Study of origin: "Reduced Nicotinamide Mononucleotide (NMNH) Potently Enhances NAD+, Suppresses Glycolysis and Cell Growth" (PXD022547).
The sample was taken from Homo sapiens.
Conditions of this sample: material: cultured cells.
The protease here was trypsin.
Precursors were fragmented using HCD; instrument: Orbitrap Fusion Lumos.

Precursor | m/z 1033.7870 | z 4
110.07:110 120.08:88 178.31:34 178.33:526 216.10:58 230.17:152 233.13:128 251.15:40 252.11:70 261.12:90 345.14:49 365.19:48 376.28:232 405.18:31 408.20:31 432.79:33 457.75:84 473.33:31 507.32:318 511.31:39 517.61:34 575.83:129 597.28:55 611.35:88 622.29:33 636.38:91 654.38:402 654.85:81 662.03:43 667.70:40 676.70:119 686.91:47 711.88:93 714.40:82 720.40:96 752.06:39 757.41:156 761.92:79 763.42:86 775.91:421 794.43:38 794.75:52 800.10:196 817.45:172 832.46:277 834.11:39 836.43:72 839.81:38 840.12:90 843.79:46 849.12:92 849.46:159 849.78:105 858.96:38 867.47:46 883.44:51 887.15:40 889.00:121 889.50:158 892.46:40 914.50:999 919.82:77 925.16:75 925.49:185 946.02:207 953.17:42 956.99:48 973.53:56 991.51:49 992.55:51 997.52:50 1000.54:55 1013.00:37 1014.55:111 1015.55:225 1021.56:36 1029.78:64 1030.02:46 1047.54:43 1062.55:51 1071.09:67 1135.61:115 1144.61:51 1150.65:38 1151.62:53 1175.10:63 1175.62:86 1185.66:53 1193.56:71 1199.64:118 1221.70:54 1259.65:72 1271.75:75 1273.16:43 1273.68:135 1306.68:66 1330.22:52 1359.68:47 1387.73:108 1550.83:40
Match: (tmt)-K(tmt)ASFEEASNQLINHIEQFLDTNETPYFMK(tmt)
Certainty: 0.99
Modifications: a TMT 6/10/11-plex tag on the N-terminus, a TMT 6/10/11-plex tag on K1 and a TMT 6/10/11-plex tag on K29
Molecular formula: C178[13C]12H290N41[15N]3O56S
Theoretical neutral mass: 4131.1232 Da
Mass error: -1.0 ppm
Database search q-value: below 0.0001
Source protein: X-ray repair cross-complementing protein 5 (XRCC5, P13010)
Position in protein: 606-634
Protein's organism: Homo sapiens
Measured neutral mass: 4131.119 Da
Residues whose order the peaks leave open: K1-E5, S8-N9, L19-D20, T21-E23
Interpreted peaks: 110.07: immonium H; 120.08: immonium F; 216.10: internal TN; 230.17: whole tag; 233.13: internal PY-CO; 251.15: internal HI; 252.11: internal NH; 261.12: internal PY; 345.14: internal TNE; 365.19: internal INH; 376.28: y1; 405.18: internal EQF; 457.75: y5^2+; 507.32: y2; 511.31: b5^2+; 575.83: b6^2+; 611.35: b7^2+; 654.38: y3; 676.70: b14^3+; 711.88: b9^2+; 714.40: b15^3+; 757.41: b16^3+; 775.91: b10^2+; 800.10: b17^3+; 817.45: y4; 832.46: b11^2+; 849.12: b18^3+; 849.46: b18^3+ M+1; 889.00: b12^2+; 889.50: b12^2+ M+1; 914.50: y5; 925.16: b20^3+; 925.49: b20^3+ M+1; 946.02: b13^2+; 1014.55: b14^2+; 1015.55: y6; 1071.09: b15^2+; 1135.61: b16^2+; 1150.65: b6; 1199.64: b17^2+; 1221.70: b7; 1359.68: y9; 1550.83: b10